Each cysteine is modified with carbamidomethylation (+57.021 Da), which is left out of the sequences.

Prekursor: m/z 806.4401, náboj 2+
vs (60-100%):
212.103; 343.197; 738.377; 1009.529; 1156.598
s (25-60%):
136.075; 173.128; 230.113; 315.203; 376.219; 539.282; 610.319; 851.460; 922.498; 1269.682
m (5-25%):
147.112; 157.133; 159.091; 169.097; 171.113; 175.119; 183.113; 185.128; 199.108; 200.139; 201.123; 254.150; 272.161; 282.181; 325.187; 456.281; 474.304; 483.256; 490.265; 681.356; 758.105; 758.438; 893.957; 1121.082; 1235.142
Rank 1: ASAIIFSALGAAYGTAK [0.99]
Modifications: none; Calculated monoisotopic mass: 1610.8668 Da; Precursor mass error: -0.7 ppm; Intensity explained: 81%; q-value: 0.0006; Observed mass: 1610.866 Da; Specificity: one end was not made by the enzyme; Order not fixed by the main ion series: A1-A3, G14-A16
Ions assigned: Y immonium 136.075, y1+ 147.112, int(AI-CO) 157.133, int(LG) 171.113, int(AI) 185.128, y2-H2O+ 200.139, y2-NH3+ 201.123, b3-H2O+ 212.103, b3+ 230.113, int(SAI-H2O) 254.150, int(SAI) 272.161, a4+ 315.203, b4-H2O+ 325.187, b4+ 343.197, y4+ 376.219, b5+ 456.281, y5+ 539.282, y6+ 610.319, y7+ 681.356, y8+ 738.377, y9+ 851.460, y10+ 922.498, y11+ 1009.529, y12+ 1156.598, y13+ 1269.682

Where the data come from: Biological source: Drosophila melanogaster. Sample conditions: material: ovary; genotype: transgenic Zucchini-TurboID; treatment: bait: Zucchini-TurboID; extract: streptavidin-enriched biotinylated peptides. Protease used: trypsin. Instrument: Orbitrap Eclipse; fragmentation: HCD.